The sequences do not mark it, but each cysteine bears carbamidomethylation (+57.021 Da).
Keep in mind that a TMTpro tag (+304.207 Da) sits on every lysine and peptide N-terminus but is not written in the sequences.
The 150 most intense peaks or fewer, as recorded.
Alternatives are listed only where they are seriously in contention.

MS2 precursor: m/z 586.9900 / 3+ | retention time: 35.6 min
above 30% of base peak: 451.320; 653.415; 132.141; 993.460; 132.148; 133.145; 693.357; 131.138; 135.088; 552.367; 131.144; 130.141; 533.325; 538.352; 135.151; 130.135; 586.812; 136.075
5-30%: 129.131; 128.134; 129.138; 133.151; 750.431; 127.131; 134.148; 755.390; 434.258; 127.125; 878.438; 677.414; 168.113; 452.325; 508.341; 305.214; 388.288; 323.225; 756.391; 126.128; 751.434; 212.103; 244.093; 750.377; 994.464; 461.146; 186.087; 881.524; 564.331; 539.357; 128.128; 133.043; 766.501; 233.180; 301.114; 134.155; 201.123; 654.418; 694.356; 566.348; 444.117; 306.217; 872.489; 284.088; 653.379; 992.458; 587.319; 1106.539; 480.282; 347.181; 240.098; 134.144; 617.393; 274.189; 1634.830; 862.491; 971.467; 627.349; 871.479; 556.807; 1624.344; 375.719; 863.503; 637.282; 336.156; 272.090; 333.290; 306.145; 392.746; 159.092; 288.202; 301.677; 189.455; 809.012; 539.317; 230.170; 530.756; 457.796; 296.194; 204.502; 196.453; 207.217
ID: EVCGQDITTK, secure
Chemical formula: C62[13C]14H129N15[15N]4O25S | Calculated mass: 1757.9479 Da | Intensity explained: 65% | Bonds covered: 9 of 9 | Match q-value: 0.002 | Protein's organism: Mus musculus
Peak labels:
451.320 y1 +K
552.367 y2 +T
653.415 y3 +T
766.501 y4 +I
881.524 y5 +D
434.258 b1 +E
533.325 b2 +V
693.357 b3 +C
750.377 b4 +G
878.438 b5 +Q
993.460 b6 +D
1106.539 b7 +I
186.087 internal GQ
244.093 internal QD
301.114 internal GQD
461.146 internal CGQD
133.043 immonium C(cam)
305.214 intact tag
126.128 reporter
127.125 reporter
127.131 reporter
128.128 reporter
128.134 reporter
129.131 reporter
129.138 reporter
130.135 reporter
130.141 reporter
131.138 reporter
131.144 reporter
132.141 reporter
132.148 reporter
133.145 reporter
133.151 reporter
134.144 reporter
134.148 reporter
134.155 reporter
135.151 reporter
452.325 y1 13C
654.418 y3 13C
694.356 b3 13C
994.464 b6 13C

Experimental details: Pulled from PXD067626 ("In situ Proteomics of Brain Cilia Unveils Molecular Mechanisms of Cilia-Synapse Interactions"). Origin (species): Mus musculus. The proteins underwent trypsin digestion. Frag. method: HCD.